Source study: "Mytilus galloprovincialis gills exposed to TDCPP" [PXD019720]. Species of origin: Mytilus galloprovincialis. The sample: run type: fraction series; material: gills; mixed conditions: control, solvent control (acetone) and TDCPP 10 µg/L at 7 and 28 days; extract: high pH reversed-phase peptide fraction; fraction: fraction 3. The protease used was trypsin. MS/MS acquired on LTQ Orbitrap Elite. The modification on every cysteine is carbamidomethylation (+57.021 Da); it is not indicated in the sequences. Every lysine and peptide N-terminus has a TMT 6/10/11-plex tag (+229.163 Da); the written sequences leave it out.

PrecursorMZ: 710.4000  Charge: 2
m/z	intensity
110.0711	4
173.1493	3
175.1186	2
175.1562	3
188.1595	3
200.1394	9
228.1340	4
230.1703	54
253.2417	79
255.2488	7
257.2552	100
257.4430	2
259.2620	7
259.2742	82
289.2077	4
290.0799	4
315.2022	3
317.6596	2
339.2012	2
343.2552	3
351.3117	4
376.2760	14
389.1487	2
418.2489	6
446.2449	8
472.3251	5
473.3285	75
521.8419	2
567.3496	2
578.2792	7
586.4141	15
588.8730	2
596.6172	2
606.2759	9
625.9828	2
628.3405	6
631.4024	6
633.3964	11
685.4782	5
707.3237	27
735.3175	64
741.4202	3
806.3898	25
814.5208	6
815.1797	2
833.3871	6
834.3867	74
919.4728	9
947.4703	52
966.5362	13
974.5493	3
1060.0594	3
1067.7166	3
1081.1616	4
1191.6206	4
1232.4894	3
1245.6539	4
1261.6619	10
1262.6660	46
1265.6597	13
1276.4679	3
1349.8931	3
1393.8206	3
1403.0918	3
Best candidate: SECEVLPK (prob. 99%)
Mods: only the fixed ones
Molecular formula: C56[13C]8H108N12[15N]2O19S
Precursor mass error: +0.7 ppm
Residues whose order the peaks leave open: S1-E2
Peak labels:
* 230.1703 = cleaved tag
* 289.2077 = a(1)
* 376.2760 = y(1)
* 389.1487 = internal CEV
* 418.2489 = a(2)
* 446.2449 = b(2)
* 473.3285 = y(2)
* 578.2792 = a(3)
* 586.4141 = y(3)
* 606.2759 = b(3)
* 685.4782 = y(4)
* 707.3237 = a(4)
* 735.3175 = b(4)
* 806.3898 = a(5)
* 814.5208 = y(5)
* 834.3867 = b(5)
* 919.4728 = a(6)
* 947.4703 = b(6)
* 974.5493 = y(6)